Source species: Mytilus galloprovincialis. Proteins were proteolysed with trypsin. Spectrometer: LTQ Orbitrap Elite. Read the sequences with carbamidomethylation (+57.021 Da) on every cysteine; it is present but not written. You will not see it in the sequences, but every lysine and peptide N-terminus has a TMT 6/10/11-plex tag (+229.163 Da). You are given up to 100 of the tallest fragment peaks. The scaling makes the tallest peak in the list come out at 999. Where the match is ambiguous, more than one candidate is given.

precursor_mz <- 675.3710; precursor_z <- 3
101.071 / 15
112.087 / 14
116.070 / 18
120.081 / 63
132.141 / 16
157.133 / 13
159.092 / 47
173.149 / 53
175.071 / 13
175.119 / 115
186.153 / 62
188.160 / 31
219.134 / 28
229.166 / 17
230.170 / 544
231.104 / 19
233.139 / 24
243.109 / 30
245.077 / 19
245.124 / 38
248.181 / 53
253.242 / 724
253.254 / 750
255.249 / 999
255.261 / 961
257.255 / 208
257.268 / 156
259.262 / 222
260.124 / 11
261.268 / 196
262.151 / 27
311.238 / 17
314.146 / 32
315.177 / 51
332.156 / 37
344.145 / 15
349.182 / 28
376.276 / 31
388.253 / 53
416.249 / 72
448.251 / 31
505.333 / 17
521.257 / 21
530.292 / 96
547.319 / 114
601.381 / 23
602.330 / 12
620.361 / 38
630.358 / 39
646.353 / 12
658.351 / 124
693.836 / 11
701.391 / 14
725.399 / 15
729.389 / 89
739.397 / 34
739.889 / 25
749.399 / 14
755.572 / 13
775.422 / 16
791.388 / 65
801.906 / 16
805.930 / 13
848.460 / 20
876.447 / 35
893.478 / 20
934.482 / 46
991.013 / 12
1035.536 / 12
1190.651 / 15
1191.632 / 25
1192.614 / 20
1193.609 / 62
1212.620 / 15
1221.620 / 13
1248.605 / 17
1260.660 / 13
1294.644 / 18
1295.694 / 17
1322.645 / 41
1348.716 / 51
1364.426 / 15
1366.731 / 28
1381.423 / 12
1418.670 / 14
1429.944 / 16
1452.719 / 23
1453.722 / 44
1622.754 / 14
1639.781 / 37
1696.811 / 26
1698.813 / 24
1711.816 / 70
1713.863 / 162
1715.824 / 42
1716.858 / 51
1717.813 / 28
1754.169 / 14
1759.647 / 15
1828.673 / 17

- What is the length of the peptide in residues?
  Peptide length = 13 residues.

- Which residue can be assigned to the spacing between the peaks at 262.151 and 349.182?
  The difference is 87.031, which corresponds to serine (S), residue mass 87.032.

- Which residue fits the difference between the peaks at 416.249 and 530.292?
  Delta = 114.043; match: asparagine (N) (residue mass 114.043).

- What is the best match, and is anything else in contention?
  WNQAFKDEVVSSR (confidence 0.99)

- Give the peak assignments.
  230.170 tag ion | 658.351 b3 | 175.119 y1 | 547.319 y5 | 530.292 b2 | 729.389 b4 | 416.249 b1 | 791.388 y7 | 120.081 F immonium | 388.253 a1 | 159.092 W immonium | 630.358 a3 | 245.124 y2-NH3 | 332.156 y3-NH3 | 876.447 b5 | 739.397 b8^2 | 448.251 y4 | 349.182 y3 | 262.151 y2 | 848.460 a5 | 101.071 Q immonium | 112.087 R-NH3 immonium | 701.391 a4